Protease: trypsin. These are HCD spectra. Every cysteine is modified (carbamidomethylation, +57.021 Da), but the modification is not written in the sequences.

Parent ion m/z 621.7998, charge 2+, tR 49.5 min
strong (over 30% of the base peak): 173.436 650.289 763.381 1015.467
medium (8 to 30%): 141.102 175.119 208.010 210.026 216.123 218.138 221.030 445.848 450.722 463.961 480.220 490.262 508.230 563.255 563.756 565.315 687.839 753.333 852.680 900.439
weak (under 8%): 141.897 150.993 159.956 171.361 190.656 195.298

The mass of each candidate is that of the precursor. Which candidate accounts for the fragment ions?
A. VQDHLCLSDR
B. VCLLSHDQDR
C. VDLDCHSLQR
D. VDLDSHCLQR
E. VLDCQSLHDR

VQDHLCLSDR, candidate A. Count of matched b and y ions: 10 for A, 1 for B, 1 for C, 1 for D and 1 for E.

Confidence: almost certain, 99%
What each peak is: y1+ (175.119) | y7++ (450.722) | b4+ (480.220) | y4+ (490.262) | y8++ (508.230) | y9-H2O++ (563.255) | y9-NH3++ (563.756) | y5+ (650.289) | b6+ (753.333) | y6+ (763.381) | y7+ (900.439) | y8+ (1015.467)